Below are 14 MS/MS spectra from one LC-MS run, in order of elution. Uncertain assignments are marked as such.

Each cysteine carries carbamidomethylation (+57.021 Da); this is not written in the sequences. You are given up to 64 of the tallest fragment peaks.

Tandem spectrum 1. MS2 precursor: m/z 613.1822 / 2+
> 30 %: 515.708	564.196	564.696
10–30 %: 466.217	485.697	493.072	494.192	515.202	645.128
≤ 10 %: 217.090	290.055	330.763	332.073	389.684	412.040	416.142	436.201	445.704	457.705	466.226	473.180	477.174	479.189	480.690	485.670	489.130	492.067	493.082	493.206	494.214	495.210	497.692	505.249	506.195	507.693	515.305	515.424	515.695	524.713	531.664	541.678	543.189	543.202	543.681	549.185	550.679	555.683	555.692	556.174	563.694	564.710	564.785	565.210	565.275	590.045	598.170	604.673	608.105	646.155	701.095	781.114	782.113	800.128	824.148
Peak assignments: nothing assigned
Proposed sequence: unidentified

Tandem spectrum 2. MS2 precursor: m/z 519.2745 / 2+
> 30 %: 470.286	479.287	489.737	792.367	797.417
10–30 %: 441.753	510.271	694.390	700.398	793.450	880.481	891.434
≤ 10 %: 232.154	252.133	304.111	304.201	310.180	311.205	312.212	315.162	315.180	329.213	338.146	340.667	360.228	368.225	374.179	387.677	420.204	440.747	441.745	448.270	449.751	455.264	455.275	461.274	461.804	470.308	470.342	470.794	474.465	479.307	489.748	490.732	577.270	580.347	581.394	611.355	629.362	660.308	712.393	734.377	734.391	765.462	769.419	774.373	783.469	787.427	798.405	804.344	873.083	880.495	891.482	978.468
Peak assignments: nothing assigned
Proposed sequence: not identified

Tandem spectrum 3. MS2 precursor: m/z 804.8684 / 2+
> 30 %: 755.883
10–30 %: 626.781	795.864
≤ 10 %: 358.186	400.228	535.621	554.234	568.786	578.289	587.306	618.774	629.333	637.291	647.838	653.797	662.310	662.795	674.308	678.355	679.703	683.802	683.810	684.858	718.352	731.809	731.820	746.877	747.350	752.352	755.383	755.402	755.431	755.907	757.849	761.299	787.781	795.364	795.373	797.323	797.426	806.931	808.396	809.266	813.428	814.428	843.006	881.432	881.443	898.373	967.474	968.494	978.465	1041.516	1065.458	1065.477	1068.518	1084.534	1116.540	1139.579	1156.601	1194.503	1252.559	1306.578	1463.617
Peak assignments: nothing assigned
Proposed sequence: unassigned

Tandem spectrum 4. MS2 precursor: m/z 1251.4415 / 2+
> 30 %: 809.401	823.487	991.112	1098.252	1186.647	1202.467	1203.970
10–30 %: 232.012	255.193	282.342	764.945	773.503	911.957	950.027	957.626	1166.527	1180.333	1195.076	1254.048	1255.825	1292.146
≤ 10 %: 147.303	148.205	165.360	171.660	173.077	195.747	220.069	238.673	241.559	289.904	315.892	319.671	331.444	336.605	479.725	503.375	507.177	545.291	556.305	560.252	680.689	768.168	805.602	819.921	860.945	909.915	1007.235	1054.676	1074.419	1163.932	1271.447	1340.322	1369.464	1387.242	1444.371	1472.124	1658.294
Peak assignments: nothing assigned
Proposed sequence: no confident match

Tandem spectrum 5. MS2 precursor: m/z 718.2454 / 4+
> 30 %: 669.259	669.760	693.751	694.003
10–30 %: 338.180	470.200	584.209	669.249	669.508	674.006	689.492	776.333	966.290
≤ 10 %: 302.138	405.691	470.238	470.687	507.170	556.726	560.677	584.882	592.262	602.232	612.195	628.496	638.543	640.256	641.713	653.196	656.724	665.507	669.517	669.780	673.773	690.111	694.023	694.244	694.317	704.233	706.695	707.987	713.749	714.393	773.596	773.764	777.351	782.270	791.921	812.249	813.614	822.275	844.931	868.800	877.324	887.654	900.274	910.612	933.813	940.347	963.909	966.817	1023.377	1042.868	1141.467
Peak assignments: nothing assigned
Proposed sequence: unknown

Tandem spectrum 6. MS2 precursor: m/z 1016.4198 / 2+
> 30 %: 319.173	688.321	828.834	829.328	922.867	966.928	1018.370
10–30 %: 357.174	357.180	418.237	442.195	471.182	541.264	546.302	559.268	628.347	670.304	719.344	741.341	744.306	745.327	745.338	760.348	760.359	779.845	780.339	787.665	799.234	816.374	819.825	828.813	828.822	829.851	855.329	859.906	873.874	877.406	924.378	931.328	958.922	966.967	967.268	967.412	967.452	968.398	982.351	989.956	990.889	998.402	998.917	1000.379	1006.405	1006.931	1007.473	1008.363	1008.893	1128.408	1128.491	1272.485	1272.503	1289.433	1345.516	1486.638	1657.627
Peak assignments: 319.173 = y3 +GSR, 418.237 = y4 +V, 546.302 = y6 +GA, 1000.379 = y10, 1272.485 = y13 +GSQ, 828.834 = y17++, 922.867 = y19++ +ST, 559.268 = b6, 688.321 = b7 +E, 816.374 = b9 +AG, 982.351 = y10-H2O, 779.845 = y17-H3PO4++, 819.825 = y17-H2O++, 873.874 = y19-H3PO4++, 357.174 = b4-H2O, 541.264 = b6-H2O, 670.304 = b7-H2O, 741.341 = b8-H2O, 1128.491 = b12-H2O, 966.928 = precursor-H3PO4++, 1006.931 = precursor-H2O++, 442.195 = int. PSEAG
Proposed sequence: SVSTPSEAGSQDS[Phospho]GDGAVGSR selected as M+1
Assignment confidence: strong
Calculated monoisotopic mass: 2029.8226 Da

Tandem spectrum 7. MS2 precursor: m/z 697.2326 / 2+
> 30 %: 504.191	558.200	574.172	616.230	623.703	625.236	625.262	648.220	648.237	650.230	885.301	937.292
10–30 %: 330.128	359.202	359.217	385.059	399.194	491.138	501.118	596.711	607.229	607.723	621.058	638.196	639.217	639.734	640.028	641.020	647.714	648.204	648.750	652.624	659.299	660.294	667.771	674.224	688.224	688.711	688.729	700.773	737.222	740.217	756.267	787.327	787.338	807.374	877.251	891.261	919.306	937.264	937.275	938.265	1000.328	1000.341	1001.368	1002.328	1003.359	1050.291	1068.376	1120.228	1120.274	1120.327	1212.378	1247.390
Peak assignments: nothing assigned
Proposed sequence: unassigned

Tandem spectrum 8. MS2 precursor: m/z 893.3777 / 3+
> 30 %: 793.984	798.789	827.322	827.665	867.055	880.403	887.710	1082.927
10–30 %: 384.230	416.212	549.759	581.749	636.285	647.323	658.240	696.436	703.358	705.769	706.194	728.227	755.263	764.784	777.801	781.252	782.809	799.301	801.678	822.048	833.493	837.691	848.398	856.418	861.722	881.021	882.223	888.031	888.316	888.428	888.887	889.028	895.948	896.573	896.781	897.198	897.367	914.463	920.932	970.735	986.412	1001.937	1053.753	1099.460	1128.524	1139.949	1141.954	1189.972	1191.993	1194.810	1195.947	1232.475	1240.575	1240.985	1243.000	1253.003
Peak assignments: nothing assigned
Proposed sequence: unassigned

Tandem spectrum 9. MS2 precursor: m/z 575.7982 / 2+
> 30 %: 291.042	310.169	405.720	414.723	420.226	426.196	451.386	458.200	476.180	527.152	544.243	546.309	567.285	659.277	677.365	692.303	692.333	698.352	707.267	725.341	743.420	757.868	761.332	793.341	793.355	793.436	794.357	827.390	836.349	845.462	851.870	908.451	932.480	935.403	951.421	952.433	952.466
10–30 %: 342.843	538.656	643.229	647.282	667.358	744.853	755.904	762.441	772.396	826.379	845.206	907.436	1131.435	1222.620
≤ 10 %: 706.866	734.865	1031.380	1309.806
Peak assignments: nothing assigned
Proposed sequence: unassigned

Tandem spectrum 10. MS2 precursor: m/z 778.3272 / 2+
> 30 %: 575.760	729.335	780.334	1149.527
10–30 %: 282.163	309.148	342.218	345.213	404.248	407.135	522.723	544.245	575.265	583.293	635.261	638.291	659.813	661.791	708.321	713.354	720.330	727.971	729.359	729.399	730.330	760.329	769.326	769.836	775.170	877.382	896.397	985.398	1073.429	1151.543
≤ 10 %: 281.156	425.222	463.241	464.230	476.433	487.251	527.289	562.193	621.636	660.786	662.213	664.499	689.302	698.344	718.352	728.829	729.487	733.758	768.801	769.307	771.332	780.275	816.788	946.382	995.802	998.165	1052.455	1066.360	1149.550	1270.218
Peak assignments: nothing assigned
Proposed sequence: no peptide assigned

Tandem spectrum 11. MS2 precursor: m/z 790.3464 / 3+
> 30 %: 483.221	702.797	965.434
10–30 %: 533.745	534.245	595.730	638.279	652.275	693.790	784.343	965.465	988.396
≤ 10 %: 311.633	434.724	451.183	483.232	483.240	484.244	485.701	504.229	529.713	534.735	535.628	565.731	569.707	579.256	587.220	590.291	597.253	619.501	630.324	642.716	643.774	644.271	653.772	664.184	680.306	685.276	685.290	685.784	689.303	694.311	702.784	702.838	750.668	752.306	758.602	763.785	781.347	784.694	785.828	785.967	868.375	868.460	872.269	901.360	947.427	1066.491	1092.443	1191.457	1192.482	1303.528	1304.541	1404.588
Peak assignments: nothing assigned
Proposed sequence: unknown

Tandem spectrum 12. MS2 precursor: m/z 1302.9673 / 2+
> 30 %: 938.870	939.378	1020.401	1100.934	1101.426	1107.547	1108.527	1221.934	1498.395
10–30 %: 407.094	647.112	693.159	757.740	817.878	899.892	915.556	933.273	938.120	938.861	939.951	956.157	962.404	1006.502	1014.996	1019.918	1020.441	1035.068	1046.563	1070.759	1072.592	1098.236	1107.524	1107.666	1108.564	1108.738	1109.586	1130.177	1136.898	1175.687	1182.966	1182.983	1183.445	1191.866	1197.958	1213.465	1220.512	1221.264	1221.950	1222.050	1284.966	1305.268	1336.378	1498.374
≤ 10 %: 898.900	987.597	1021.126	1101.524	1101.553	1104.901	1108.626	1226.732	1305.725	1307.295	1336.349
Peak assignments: nothing assigned
Proposed sequence: no reliable match

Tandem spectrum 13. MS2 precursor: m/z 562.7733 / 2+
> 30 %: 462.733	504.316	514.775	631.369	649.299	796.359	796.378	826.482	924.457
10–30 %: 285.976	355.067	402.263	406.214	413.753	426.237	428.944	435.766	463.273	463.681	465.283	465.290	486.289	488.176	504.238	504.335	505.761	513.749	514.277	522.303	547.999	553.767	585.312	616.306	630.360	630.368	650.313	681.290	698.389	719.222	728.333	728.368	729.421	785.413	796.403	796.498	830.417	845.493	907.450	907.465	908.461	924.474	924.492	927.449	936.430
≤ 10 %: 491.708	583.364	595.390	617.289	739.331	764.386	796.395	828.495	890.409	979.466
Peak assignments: 406.214 = y3 +VCK, 649.299 = y6 +GGE, 796.359 = y7 +F, 505.761 = y9++ +TL, 553.767 = precursor-H2O++
Proposed sequence: GGTLFGGEVCK
Assignment confidence: weak

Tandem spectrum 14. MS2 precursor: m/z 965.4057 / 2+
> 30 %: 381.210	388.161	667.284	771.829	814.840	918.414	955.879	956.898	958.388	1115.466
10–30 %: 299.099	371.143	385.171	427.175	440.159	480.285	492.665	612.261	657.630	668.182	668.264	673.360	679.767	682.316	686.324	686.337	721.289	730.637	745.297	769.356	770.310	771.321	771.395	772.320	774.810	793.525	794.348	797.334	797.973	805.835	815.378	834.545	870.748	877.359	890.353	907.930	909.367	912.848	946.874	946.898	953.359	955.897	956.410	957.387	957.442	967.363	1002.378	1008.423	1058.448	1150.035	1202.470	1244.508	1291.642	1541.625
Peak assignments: nothing assigned
Proposed sequence: none found

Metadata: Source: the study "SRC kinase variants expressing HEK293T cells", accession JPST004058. The analysed material came from Homo sapiens. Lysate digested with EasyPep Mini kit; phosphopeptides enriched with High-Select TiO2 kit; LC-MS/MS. Conditions of this sample: strain: HEK293T; material: cell lysate; extract: TiO2 phosphopeptide enrichment. The proteins had been digested by trypsin.